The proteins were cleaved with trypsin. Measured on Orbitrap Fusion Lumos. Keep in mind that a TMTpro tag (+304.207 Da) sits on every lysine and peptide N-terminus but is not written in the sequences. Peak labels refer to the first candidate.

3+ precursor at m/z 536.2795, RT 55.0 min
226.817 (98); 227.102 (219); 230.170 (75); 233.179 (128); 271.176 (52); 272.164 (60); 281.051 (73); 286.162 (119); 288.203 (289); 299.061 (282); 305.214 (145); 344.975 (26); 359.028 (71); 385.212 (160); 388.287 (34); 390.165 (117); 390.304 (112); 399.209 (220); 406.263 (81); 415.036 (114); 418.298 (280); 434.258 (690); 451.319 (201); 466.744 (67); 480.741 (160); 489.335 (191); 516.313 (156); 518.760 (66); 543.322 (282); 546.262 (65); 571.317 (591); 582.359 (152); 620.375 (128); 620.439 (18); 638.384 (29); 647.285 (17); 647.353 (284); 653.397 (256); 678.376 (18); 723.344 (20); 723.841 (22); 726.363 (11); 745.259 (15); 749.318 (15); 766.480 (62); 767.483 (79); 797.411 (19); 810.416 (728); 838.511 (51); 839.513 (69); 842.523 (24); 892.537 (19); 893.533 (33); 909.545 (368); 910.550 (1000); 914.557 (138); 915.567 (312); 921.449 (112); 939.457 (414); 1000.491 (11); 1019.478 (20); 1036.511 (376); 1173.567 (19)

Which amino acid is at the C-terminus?
Arginine, written R.

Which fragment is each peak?
288.203 y2 +LR
516.313 y4 +VE
647.353 y5 +M
810.416 y6 +Y
939.457 y7 +E
1036.511 y8 +P
518.760 y8^2
1173.567 y9 +H
434.258 b1 +E
571.317 b2 +H
286.162 b2^2
797.411 b4 +PE
399.209 b4^2
480.741 b5^2 +Y
546.262 b6^2 +M
271.176 y2-17
921.449 y7-18
1019.478 y8-17
406.263 a1
543.322 a2
227.102 int(PE)
390.165 int(PEY)
749.318 int(PEYMVE)
305.214 whole tag

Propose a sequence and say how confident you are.
1. EHPEYMVELR: 0.99

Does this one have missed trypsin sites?
The peptide contains none.

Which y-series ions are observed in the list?
y2, y4, y5, y6, y7, y8 and y9.

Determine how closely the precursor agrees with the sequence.
Calc. m/z 536.2788, error +1.3 ppm.

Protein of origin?
Protein RecA (recA, P62212), residues 321 to 330.